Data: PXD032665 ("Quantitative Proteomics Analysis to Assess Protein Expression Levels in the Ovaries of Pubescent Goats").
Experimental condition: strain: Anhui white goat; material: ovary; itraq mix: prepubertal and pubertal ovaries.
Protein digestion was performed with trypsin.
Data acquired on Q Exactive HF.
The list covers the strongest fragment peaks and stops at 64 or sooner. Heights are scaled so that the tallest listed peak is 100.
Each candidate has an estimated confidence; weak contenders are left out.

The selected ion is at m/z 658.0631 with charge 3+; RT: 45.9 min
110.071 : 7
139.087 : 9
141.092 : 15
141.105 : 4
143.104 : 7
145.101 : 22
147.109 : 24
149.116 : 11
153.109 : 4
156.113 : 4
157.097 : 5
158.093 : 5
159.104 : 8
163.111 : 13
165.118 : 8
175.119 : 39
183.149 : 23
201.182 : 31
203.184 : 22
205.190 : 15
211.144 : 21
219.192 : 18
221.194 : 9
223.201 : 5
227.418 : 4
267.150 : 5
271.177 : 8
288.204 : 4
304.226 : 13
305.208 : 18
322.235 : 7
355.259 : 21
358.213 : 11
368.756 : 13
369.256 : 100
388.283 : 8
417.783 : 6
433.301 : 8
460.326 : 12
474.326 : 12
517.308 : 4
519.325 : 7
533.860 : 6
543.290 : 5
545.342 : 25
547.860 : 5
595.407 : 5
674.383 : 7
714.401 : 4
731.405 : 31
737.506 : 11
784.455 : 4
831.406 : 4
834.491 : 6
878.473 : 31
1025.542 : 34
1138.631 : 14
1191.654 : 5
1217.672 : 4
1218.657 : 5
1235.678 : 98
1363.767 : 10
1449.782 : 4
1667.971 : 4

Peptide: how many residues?
The peptide is 12 residues long.

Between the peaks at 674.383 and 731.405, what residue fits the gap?
With a residue mass of 57.021, glycine (G) matches the gap of 57.022.

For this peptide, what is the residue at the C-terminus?
R = arginine.

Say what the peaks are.
y1-NH3 = 158.093 | y1 = 175.119 | PL-CO internal = 183.149 | PL internal = 211.144 | y2-NH3 = 271.177 | y2 = 288.204 | PLF internal = 358.213 | b1(2+) = 369.256 | b2(2+) = 417.783 | b3(2+) = 474.326 | y5 = 545.342 | b4(2+) = 547.860 | y6 = 674.383 | y7 = 731.405 | b1 = 737.506 | b9-H2O(2+) = 784.455 | b10-NH3(2+) = 834.491 | y8 = 878.473 | y9 = 1025.542 | y10 = 1138.631 | y11-H2O = 1217.672 | y11-NH3 = 1218.657 | y11 = 1235.678 | b10-NH3 = 1667.971

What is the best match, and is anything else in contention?
(itraq8)-K(itraq8)PLFFGEGTVLR
P(correct): 0.99

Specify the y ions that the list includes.
y1, y2, y5, y6, y7, y8, y9, y10 and y11.

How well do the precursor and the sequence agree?
The theoretical value, m/z 658.0662, yields a relative error of -4.7 ppm.